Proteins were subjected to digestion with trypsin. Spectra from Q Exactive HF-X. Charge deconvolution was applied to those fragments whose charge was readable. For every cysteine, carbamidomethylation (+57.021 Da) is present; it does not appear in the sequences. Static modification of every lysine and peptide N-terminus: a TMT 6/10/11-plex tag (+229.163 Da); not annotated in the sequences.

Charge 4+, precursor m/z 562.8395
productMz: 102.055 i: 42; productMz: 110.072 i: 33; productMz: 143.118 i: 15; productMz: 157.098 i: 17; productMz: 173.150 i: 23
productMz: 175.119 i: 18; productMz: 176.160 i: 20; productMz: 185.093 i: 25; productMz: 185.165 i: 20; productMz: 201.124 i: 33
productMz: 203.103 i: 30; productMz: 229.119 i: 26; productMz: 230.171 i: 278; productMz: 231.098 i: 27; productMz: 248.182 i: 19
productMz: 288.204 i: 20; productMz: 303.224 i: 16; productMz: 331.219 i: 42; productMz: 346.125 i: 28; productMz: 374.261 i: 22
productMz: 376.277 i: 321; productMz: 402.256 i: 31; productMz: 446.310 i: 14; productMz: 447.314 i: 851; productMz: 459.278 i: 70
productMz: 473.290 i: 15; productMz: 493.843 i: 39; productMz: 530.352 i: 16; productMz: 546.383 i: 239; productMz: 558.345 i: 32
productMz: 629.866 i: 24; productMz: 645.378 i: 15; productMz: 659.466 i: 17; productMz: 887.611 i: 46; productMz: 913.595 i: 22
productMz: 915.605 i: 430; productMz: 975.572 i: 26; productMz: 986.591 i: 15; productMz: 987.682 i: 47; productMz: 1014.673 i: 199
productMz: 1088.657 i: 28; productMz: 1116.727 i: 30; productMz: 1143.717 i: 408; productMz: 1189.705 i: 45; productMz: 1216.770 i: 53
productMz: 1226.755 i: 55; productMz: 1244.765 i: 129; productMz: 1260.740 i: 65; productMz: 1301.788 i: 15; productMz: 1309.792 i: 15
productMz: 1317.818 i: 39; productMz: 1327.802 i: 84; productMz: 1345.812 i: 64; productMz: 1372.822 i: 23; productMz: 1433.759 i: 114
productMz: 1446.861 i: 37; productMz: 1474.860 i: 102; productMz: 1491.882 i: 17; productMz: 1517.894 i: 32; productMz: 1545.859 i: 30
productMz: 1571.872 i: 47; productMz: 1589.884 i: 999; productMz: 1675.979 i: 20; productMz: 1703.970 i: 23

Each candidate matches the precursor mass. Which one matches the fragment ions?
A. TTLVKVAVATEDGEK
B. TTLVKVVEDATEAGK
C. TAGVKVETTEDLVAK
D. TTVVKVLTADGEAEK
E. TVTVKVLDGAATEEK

Selected: C, TAGVKVETTEDLVAK. The counts of b and y ions that match are 3 for A, 3 for B, 15 for C, 2 for D and 2 for E.

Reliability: 0.99
Fragment ions: b11 at 1589.884, y2 at 447.314, b5 at 915.605, b7 at 1143.717, y1 at 376.277, cleaved tag at 230.171, y3 at 546.383, b6 at 1014.673, b8 at 1244.765, b10 at 1474.860, b9-H2O at 1327.802, b3 at 459.278, b9 at 1345.812, b8-H2O at 1226.755, a8 at 1216.770, b11-H2O at 1571.872, a5 at 887.611, b1 at 331.219, immonium E at 102.055, a9 at 1317.818, a10 at 1446.861, internal VE-CO at 201.124, b4 at 558.345, b2 at 402.256, internal TT at 203.103, internal TED at 346.125, internal ET at 231.098, internal VE at 229.119, internal TT-H2O at 185.093, a2 at 374.261, y4 at 659.466, internal GV at 157.098, a4 at 530.352, a1 at 303.224